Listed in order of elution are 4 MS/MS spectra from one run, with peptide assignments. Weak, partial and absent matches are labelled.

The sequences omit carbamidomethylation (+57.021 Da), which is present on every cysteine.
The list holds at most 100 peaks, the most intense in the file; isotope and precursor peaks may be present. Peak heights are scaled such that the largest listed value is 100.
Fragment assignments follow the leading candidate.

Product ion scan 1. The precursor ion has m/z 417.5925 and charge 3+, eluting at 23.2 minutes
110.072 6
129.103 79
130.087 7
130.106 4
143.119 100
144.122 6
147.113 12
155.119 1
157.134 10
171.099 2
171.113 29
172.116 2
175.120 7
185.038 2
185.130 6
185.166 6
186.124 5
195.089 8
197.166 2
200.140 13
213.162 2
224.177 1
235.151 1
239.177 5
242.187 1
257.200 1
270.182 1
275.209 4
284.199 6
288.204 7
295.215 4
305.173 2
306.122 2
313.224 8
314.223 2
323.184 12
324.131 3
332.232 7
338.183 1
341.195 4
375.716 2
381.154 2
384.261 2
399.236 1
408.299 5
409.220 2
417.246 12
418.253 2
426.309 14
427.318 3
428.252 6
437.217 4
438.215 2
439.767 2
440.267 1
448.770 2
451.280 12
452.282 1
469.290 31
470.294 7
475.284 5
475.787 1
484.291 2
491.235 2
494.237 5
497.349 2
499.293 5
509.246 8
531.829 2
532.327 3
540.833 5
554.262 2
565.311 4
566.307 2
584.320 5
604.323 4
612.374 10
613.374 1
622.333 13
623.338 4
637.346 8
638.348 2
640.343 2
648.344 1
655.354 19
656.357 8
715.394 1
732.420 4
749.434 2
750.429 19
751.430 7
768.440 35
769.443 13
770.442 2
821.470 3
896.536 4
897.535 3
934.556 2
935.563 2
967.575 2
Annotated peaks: [(110.072, "imm(H)"), (129.103, "y1-H2O"), (130.087, "y1-NH3"), (130.106, "y1-H2O isotope"), (143.119, "a2"), (144.122, "a2 isotope"), (147.113, "y1"), (157.134, "internal LA-CO"), (171.113, "b2"), (172.116, "b2 isotope"), (185.130, "internal LA"), (185.166, "internal VL-CO"), (186.124, "internal GK"), (195.089, "internal HG"), (200.140, "internal AK"), (213.162, "internal VL"), (235.151, "y4++"), (242.187, "internal KL"), (257.200, "y2-H2O"), (275.209, "y2"), (284.199, "b3"), (313.224, "internal LAK"), (314.223, "y3-H2O"), (323.184, "internal HGK"), (324.131, "internal ADH"), (332.232, "y3"), (375.716, "y7-H2O++"), (381.154, "internal ADHG"), (384.261, "internal AKLA"), (426.309, "internal LAKL"), (428.252, "internal KLAD"), (437.217, "internal LADH"), (438.215, "internal DHGK"), (439.767, "y8-H2O++"), (440.267, "y8-H2O++ isotope"), (448.770, "y8++"), (451.280, "y4-H2O"), (452.282, "y4-H2O isotope"), (469.290, "y4"), (470.294, "y4 isotope"), (475.284, "y9-H2O++"), (475.787, "y9-H2O++ isotope"), (484.291, "y9++"), (531.829, "y10-H2O++"), (540.833, "y10++"), (566.307, "y5-H2O"), (584.320, "y5"), (637.346, "y6-H2O"), (638.348, "y6-H2O isotope"), (655.354, "y6"), (656.357, "y6 isotope"), (750.429, "y7-H2O"), (751.430, "y7-H2O isotope"), (768.440, "y7"), (769.443, "y7 isotope"), (770.442, "y7 2nd isotope"), (896.536, "y8"), (897.535, "y8 isotope"), (967.575, "y9")]
Hits:
#1 AVLAKLADHGKK | 99%
Modified residues: none | Stretches of unproven order: A1-V2

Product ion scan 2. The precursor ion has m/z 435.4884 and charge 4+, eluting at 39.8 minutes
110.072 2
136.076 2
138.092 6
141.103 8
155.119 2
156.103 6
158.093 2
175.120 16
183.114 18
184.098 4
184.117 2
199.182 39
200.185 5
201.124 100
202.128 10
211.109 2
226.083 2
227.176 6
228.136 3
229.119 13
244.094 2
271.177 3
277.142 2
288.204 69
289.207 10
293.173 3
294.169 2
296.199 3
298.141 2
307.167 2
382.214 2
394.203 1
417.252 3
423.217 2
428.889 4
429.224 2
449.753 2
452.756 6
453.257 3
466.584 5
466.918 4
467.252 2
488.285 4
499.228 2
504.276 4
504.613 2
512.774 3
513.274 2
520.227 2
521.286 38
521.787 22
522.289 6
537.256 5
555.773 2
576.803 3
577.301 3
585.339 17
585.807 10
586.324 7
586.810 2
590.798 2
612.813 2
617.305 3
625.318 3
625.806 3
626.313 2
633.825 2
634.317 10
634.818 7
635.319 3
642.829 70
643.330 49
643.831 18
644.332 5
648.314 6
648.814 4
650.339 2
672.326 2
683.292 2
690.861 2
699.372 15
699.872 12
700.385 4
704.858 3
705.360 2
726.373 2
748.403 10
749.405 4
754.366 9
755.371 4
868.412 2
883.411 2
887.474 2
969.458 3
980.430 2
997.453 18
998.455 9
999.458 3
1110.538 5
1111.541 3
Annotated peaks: [(110.072, "imm(H)"), (136.076, "imm(Y)"), (158.093, "y1-NH3"), (175.120, "y1"), (199.182, "internal LL-CO"), (200.185, "internal LL-CO isotope"), (201.124, "a2"), (202.128, "a2 isotope"), (211.109, "b2-H2O"), (226.083, "internal NE-H2O"), (227.176, "internal LL"), (228.136, "internal IN"), (229.119, "b2"), (244.094, "internal NE"), (271.177, "y2-NH3"), (288.204, "y2"), (289.207, "y2 isotope"), (293.173, "y5++"), (294.169, "internal HR"), (298.141, "internal PAE"), (417.252, "y3"), (428.889, "y10+++"), (429.224, "y10+++ isotope"), (452.756, "y7++"), (453.257, "y7++ isotope"), (466.584, "y11+++"), (466.918, "y11+++ isotope"), (467.252, "y11+++ 2nd isotope"), (488.285, "y4"), (504.276, "y12+++"), (504.613, "y12+++ isotope"), (512.774, "y8-NH3++"), (513.274, "y8-NH3++ isotope"), (521.286, "y8++"), (521.787, "y8++ isotope"), (522.289, "y8++ 2nd isotope"), (537.256, "internal NEHR"), (576.803, "y9-H2O++"), (577.301, "y9-H2O++ isotope"), (585.339, "y5"), (585.807, "y9++"), (633.825, "y10-H2O++"), (634.317, "y10-NH3++"), (634.818, "y10-NH3++ isotope"), (635.319, "y10-NH3++ 2nd isotope"), (642.829, "y10++"), (643.330, "y10++ isotope"), (643.831, "y10++ 2nd isotope"), (644.332, "y10++ 3rd isotope"), (690.861, "y11-NH3++"), (699.372, "y11++"), (699.872, "y11++ isotope"), (726.373, "b12++"), (748.403, "y6"), (749.405, "y6 isotope"), (887.474, "y7-NH3")]
Hits:
#1 DLLINEHRYPAEIR | 99%
Modified residues: none | Stretches of unproven order: D1-L2

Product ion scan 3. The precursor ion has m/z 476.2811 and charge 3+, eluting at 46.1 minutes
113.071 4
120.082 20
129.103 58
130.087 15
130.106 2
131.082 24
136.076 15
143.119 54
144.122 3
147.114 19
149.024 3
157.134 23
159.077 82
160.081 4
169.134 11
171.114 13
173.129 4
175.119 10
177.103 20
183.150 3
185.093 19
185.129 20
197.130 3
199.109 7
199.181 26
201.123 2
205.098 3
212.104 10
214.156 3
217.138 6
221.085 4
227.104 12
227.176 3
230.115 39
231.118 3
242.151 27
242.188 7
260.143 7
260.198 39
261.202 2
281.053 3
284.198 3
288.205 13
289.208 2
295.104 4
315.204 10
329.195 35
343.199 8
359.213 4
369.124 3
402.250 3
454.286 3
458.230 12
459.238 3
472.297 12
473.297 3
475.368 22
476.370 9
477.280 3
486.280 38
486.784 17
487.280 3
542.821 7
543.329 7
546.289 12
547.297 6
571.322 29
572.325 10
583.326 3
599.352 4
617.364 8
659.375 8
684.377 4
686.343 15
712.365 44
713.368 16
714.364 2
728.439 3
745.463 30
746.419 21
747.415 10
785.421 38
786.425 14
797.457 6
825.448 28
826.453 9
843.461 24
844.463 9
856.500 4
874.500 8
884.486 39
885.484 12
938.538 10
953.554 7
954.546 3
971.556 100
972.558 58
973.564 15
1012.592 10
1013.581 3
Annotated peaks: [(129.103, "y1-H2O"), (130.087, "y1-NH3"), (130.106, "y1-H2O isotope"), (131.082, "a2"), (147.114, "y1"), (159.077, "b2"), (160.081, "b2 isotope"), (212.104, "b3-H2O"), (230.115, "b3"), (231.118, "b3 isotope"), (242.151, "internal GAI"), (242.188, "y2-H2O"), (260.198, "y2"), (261.202, "y2 isotope"), (315.204, "a4"), (343.199, "b4"), (486.280, "y8++"), (486.784, "y8++ isotope"), (542.821, "y9++"), (583.326, "internal PELRS"), (712.365, "internal PELRSE"), (713.368, "internal PELRSE isotope"), (728.439, "y6-NH3"), (745.463, "y6"), (856.500, "y7-H2O"), (874.500, "y7"), (953.554, "y8-H2O"), (971.556, "y8"), (972.558, "y8 isotope"), (973.564, "y8 2nd isotope")]
Hits:
#1 TGAIIPELRSELK | 99%
Modified residues: none | Stretches of unproven order: T1-G2, L8-E11

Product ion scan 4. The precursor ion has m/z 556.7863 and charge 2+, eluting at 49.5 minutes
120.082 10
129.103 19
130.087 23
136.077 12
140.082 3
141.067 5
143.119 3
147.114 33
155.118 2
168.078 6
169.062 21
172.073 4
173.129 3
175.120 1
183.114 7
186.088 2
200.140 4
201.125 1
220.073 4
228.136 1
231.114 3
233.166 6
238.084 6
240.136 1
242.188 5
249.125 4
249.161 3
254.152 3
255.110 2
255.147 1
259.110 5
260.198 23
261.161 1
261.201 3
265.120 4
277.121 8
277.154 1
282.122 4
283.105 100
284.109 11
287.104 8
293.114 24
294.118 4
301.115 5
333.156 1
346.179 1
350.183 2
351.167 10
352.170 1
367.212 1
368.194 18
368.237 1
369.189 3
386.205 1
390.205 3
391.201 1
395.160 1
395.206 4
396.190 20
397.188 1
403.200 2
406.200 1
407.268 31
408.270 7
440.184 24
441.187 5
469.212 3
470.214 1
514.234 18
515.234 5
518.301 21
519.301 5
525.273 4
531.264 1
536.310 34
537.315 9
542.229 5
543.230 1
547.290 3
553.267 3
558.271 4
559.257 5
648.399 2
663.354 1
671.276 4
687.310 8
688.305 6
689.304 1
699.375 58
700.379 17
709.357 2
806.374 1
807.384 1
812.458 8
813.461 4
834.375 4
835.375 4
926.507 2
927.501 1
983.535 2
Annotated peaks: [(120.082, "imm(F)"), (129.103, "y1-H2O"), (130.087, "y1-NH3"), (136.077, "imm(Y)"), (147.114, "y1"), (169.062, "b2-H2O"), (172.073, "internal GN"), (200.140, "internal NL-CO"), (228.136, "internal NL"), (233.166, "internal FL-CO"), (242.188, "y2-H2O"), (249.125, "internal EF-CO"), (249.161, "internal LY-CO"), (259.110, "internal EF-H2O"), (260.198, "y2"), (261.161, "internal FL"), (261.201, "y2 isotope"), (265.120, "internal YE-CO"), (277.121, "internal EF"), (277.154, "internal LY"), (283.105, "b3-H2O"), (284.109, "b3-H2O isotope"), (293.114, "internal YE"), (294.118, "internal YE isotope"), (301.115, "b3"), (390.205, "internal EFL"), (391.201, "internal NLY"), (396.190, "b4-H2O"), (406.200, "internal LYE"), (407.268, "y3"), (408.270, "y3 isotope"), (440.184, "internal YEF"), (441.187, "internal YEF isotope"), (518.301, "y4-H2O"), (519.301, "y4-H2O isotope"), (536.310, "y4"), (537.315, "y4 isotope"), (553.267, "internal LYEF"), (559.257, "b5-H2O"), (699.375, "y5"), (700.379, "y5 isotope"), (812.458, "y6"), (813.461, "y6 isotope"), (926.507, "y7")]
Hits:
#1 Q[+0.9840]GNLYEFLK | 60%
#2 QGNLYEFLK with an M+1 precursor | 35%

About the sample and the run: The sample material stems from Homo sapiens. enzyme=trypsin. Fragmented using HCD.